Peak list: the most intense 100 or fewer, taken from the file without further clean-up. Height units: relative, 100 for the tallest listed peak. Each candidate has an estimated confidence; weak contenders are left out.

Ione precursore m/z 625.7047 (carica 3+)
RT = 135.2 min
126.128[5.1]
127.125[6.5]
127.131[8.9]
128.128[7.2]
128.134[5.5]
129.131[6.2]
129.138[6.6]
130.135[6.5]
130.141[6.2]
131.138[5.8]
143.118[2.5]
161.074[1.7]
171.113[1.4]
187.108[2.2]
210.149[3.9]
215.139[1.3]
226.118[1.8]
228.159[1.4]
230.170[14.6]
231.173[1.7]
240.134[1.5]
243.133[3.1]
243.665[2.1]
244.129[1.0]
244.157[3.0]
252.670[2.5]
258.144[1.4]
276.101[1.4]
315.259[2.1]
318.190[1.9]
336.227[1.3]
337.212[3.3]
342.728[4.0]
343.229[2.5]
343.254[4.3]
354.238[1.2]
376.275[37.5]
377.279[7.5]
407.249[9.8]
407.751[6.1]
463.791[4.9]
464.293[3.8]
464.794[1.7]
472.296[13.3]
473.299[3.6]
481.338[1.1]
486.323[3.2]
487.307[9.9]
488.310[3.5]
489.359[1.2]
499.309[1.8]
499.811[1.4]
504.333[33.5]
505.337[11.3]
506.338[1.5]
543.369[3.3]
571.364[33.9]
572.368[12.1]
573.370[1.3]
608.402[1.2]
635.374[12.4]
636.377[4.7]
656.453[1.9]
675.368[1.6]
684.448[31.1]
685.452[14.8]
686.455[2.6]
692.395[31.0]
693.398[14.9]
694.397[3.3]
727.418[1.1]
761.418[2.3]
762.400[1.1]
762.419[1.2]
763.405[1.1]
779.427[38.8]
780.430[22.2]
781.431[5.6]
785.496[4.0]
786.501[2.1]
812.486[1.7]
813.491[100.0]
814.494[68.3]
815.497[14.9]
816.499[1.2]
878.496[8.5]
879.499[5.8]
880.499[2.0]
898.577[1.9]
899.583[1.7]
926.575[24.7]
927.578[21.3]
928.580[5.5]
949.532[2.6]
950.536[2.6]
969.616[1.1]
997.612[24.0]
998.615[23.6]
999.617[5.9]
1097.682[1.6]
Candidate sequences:
- (tmt)-LEVIELAVSGMQK(tmt) - high, 99%
PTMs: a TMT 6/10/11-plex tag on the N-terminus and a TMT 6/10/11-plex tag on K13
Monoisotopic mass: 1874.0953 Da
Error: -1.6 ppm
Matched intensity: 93%
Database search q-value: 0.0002
From protein: Grik, isoform C (Grik, A0A0B4KHJ0)
Position in protein: 369-381
Protein's organism: Drosophila melanogaster
Labelled peaks:
- y1, 376.28
- y2, 504.33
- y2^2, 252.67
- y3, 635.37
- y3^2, 318.19
- y4, 692.40
- y5, 779.43
- y6, 878.50
- y7, 949.53
- b1, 343.25
- b2, 472.30
- b3, 571.36
- b4, 684.45
- b5, 813.49
- b6, 926.58
- b7, 997.61
- y2-18, 486.32
- y2-17, 487.31
- y2-17^2, 244.16
- y4-17, 675.37
- y5-18, 761.42
- y5-17, 762.40
- a1, 315.26
- a3, 543.37
- a4, 656.45
- a5, 785.50
- a6, 898.58
- a7, 969.62
- int AV-28, 143.12
- int AV, 171.11
- int VS, 187.11
- int IE-28, 215.14
- int VSG-18, 226.12
- int AVS-18, 240.13
- int IE, 243.13
- int VSG, 244.13
- int AVS, 258.14
- int SGM, 276.10
- tag ion, 230.17
- reporter, 126.13
- reporter, 127.13
- reporter, 127.13
- reporter, 128.13
- reporter, 128.13
- reporter, 129.13
- reporter, 129.14
- reporter, 130.14
- reporter, 130.14
- reporter, 131.14
- tag ion isotope, 231.17
- y1 isotope, 377.28
- b2 isotope, 473.30
- y2-17 isotope, 488.31
- y2 isotope, 505.34
- y2 2nd isotope, 506.34
- b3 isotope, 572.37
- b3 2nd isotope, 573.37
- y3 isotope, 636.38
- b4 isotope, 685.45
- b4 2nd isotope, 686.46
- y4 isotope, 693.40
- y4 2nd isotope, 694.40
- y5-18 isotope, 762.42
- y5-17 isotope, 763.41
- y5 isotope, 780.43
- y5 2nd isotope, 781.43
- a5 isotope, 786.50
- b5 isotope, 814.49
- b5 2nd isotope, 815.50
- b5 3rd isotope, 816.50
- y6 isotope, 879.50
- y6 2nd isotope, 880.50
- a6 isotope, 899.58
- b6 isotope, 927.58
- b6 2nd isotope, 928.58
- y7 isotope, 950.54
- b7 isotope, 998.62
- b7 2nd isotope, 999.62

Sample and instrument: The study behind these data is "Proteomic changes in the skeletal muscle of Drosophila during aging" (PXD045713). The sample was prepared from Drosophila melanogaster. The proteins had been digested by trypsin. Instrument: Orbitrap Fusion, HCD.